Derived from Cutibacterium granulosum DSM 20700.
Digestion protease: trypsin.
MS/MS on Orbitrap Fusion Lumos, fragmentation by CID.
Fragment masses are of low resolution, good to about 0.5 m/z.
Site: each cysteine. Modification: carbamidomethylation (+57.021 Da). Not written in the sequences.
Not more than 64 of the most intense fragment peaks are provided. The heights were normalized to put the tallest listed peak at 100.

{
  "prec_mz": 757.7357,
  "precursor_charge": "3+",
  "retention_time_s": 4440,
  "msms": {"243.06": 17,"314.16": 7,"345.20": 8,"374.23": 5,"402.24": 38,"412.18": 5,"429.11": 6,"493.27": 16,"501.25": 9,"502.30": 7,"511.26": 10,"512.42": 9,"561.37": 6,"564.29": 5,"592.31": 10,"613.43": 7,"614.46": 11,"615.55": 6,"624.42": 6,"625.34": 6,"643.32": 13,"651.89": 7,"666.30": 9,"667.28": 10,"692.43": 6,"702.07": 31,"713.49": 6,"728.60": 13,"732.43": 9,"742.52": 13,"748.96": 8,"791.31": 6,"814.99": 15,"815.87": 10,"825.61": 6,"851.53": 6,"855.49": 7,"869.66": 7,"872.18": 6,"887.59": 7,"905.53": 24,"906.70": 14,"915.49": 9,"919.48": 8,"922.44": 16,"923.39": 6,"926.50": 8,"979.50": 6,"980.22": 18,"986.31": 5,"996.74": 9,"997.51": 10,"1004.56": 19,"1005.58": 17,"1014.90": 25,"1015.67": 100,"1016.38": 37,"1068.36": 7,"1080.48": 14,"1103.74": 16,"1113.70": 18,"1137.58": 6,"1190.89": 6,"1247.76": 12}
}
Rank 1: LEADTLILAVGQEADTSFLHK
Match confidence: probable, 90%
Modified residues: none
Formula: C101H163N25O34
Calculated monoisotopic mass: 2270.1794 Da
Precursor error: +2.6 ppm
Intensity explained: 23%
Neutral mass: 2270.185 Da
Order not fixed by the main ion series: L1-E2, T5-L6, V10-D15, T16-K21
Peaks accounted for: 243.06 is b2+; 314.16 is b3+; 429.11 is b4+; 511.26 is b10-H2O++; 643.32 is b6+; 666.30 is y12++; 702.07 is y13++; 732.43 is y6+; 814.99 is y15++; 851.53 is b8-H2O+; 855.49 is b17-H2O++; 869.66 is b8+; 922.44 is b9-H2O+ or y17++; 979.50 is y18++; 1014.90 is y19++